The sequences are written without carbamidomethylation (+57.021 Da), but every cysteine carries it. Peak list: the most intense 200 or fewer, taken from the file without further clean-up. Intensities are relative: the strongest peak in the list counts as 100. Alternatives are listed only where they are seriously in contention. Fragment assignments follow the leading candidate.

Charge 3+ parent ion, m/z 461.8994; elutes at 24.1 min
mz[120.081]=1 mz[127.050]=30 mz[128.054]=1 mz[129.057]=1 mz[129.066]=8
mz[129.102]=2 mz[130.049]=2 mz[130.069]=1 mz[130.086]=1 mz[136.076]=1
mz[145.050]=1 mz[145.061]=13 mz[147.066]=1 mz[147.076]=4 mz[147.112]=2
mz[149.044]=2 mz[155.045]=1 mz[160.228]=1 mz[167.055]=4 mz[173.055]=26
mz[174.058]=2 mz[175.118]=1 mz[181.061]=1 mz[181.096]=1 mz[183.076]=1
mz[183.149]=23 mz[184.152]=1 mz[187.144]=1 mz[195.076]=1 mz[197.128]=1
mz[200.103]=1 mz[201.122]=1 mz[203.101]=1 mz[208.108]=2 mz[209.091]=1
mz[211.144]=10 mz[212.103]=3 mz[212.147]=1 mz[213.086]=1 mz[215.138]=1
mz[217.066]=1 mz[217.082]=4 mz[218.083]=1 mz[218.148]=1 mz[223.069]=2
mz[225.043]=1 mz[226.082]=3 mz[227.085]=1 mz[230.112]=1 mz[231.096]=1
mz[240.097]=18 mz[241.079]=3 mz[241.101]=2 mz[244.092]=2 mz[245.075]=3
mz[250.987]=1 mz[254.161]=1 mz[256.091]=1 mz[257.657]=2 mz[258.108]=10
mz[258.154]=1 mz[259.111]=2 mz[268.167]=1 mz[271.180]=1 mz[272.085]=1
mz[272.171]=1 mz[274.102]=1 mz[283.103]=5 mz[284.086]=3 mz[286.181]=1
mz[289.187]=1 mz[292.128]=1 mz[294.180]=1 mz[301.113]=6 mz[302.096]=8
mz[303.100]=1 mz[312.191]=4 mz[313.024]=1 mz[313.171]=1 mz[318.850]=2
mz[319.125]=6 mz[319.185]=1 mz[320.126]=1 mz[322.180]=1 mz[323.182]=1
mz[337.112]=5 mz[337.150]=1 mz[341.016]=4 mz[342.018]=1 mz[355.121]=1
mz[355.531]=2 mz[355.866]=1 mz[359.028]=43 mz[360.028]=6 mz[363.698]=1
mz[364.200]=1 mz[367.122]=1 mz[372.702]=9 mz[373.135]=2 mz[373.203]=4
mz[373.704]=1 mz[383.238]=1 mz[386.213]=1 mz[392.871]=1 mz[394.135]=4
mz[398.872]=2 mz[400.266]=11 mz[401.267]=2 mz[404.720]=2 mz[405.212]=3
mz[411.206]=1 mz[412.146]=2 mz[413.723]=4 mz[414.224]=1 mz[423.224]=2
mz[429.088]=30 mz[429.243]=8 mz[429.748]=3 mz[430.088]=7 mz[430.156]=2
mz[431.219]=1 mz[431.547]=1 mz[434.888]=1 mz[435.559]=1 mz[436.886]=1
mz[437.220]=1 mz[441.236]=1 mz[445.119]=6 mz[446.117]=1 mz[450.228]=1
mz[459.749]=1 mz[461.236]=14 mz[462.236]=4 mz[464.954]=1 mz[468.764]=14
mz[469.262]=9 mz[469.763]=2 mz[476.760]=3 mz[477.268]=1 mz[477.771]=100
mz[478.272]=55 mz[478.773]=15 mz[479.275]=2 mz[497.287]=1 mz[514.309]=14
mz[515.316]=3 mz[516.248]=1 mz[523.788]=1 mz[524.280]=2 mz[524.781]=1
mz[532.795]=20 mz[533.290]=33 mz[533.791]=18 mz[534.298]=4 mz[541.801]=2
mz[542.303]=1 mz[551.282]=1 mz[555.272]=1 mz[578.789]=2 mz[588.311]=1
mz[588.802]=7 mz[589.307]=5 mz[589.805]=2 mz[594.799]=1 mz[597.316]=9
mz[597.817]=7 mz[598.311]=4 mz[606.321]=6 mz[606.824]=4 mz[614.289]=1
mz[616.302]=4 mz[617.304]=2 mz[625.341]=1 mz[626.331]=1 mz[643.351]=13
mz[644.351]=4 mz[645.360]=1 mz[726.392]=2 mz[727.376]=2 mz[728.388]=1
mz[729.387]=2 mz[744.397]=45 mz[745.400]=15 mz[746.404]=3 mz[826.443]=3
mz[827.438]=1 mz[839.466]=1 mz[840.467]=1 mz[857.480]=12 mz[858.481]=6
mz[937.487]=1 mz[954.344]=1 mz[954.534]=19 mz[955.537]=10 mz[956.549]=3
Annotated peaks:
  129.102 y1-H2O
  130.086 y1-NH3
  145.061 a2
  147.112 y1
  155.045 b2-H2O
  173.055 b2
  174.058 b2 13C
  183.149 PL-CO internal
  184.152 PL-CO internal 13C
  187.144 LT-CO internal
  197.128 LT-H2O internal
  203.101 TE-CO internal
  211.144 PL internal
  212.103 NP internal
  212.147 PL internal 13C
  213.086 TE-H2O internal
  215.138 LT internal
  217.082 DE-CO internal
  218.083 DE-CO internal 13C
  226.082 EN-H2O internal
  227.085 EN-H2O internal 13C
  230.112 EQ-CO internal
  231.096 TE internal
  240.097 EQ-H2O internal
  241.101 EQ-H2O internal 13C
  244.092 EN internal
  245.075 DE internal
  254.161 PR internal
  257.657 y4++
  258.108 EQ internal
  259.111 EQ internal 13C
  274.102 a3
  284.086 b3-H2O
  294.180 PLT-H2O internal
  302.096 b3
  303.100 b3 13C
  312.191 PLT internal
  313.171 y5-H2O++
  322.180 y5++
  363.698 y6-H2O++
  364.200 y6-H2O++ 13C
  372.702 y6++
  373.135 DEQ internal
  373.203 y6++ 13C
  373.704 y6++ 13C2
  383.238 y3-NH3
  400.266 y3
  401.267 y3 13C
  412.146 b4-H2O
  429.243 y7++
  429.748 y7++ 13C
  430.156 b4
  441.236 PLTE internal
  468.764 y8-H2O++
  469.262 y8-H2O++ 13C
  469.763 y8-H2O++ 13C2
  477.771 y8++
  478.272 y8++ 13C
  478.773 y8++ 13C2
  479.275 y8++ 13C3
  497.287 y4-NH3
  514.309 y4
  515.316 y4 13C
  532.795 y9-H2O++
  533.290 y9-NH3++
  533.791 y9-NH3++ 13C
  541.801 y9++
  542.303 y9++ 13C
  555.272 PLTEN internal
  597.316 y10-H2O++
  597.817 y10-H2O++ 13C
  606.321 y10++
  606.824 y10++ 13C
  625.341 y5-H2O
  643.351 y5
  644.351 y5 13C
  645.360 y5 13C2
  726.392 y6-H2O
  727.376 y6-NH3
  744.397 y6
  745.400 y6 13C
  746.404 y6 13C2
  839.466 y7-H2O
  840.467 y7-H2O 13C
  857.480 y7
  858.481 y7 13C
  954.534 y8
  955.537 y8 13C
  956.549 y8 13C2
Rank 1: GDEQPLTENPRK, probability 99%
Bond coverage: 9 of 11
Neutral mass: 1382.676 Da
Residues whose order the peaks leave open: G1-D2, P10-R11

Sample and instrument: Biological source: Homo sapiens. Peptides were fragmented with HCD.